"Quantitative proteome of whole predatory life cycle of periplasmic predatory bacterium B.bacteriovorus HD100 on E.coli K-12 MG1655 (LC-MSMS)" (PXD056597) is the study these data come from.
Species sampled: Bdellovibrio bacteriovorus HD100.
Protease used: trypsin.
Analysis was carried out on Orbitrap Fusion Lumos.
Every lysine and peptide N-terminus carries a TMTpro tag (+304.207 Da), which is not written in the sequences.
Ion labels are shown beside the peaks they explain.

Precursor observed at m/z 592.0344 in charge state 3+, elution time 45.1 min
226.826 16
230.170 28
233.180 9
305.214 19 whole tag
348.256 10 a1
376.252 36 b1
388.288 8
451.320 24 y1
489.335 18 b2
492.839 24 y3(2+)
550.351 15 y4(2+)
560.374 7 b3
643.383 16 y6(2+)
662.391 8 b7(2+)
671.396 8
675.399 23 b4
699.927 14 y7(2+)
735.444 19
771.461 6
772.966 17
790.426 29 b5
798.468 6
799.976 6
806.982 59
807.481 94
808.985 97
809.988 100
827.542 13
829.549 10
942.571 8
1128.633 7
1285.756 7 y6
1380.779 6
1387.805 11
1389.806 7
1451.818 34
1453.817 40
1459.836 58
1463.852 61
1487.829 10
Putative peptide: AIADDTKK [99%]
Chemical formula: C60[13C]21H139N13[15N]6O23; Cleavages seen: 6 of 7; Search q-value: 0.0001; Protein match: ATP synthase subunit alpha (atpA, Q6MGM5); Protein positions: 482-489; Observed mass: 1773.081 Da; Order taken from the database: T6-K7